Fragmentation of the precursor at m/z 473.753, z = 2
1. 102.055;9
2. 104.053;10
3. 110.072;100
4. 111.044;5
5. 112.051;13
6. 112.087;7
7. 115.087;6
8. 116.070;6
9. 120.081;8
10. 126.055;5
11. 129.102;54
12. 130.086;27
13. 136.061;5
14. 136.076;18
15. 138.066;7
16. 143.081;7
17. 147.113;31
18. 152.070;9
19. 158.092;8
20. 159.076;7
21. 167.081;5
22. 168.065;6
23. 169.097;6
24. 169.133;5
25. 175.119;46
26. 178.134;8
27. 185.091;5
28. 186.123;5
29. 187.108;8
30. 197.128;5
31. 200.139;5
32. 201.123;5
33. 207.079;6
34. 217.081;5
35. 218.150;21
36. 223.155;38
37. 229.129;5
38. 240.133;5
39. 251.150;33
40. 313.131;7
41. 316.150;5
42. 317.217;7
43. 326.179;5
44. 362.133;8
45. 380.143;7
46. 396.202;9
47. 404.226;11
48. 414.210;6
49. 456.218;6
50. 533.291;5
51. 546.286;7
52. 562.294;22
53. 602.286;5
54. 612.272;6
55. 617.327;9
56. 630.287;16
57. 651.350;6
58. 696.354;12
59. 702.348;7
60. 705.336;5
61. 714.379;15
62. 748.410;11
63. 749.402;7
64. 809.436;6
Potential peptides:
  HLYSEVAK 99%
Monoisotopic mass: 945.4920 Da
Share of listed intensity explained: 56%
Cleavages seen: 6 of 7
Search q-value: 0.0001
Organism: Neurospora crassa
Order taken from the database: S4-E5
Peak identities: 110.072 [H immonium], 129.102 [y1-H2O], 223.155 [a2], 251.150 [b2], 147.113 [y1], 130.086 [y1-NH3], 218.150 [y2], 136.076 [Y immonium], 630.287 [b5], 696.354 [y6], 396.202 [b3-H2O], 102.055 [E immonium], 362.133 [int(YSE-H2O)], 380.143 [int(YSE)], 317.217 [y3], 414.210 [b3], 612.272 [b5-H2O], 809.436 [y7], 200.139 [y2-H2O], 316.150 [int(SEV)], 533.291 [y5], 201.123 [y2-NH3], 217.081 [int(SE)]

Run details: The material is from Neurospora crassa. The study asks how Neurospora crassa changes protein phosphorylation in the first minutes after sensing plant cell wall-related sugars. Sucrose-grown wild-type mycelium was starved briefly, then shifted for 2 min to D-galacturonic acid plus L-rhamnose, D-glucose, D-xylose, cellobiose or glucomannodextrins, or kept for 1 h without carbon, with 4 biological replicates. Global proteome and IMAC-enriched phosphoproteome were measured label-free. Conditions of this sample: strain: FGSC 2489; genotype: wild type; medium: Vogel's salts, pre-grown on 2% sucrose; treatment: glucomannodextrins; dose: 2 mM; time: 2 minute. Proteins were digested with trypsin. MS used: Q Exactive.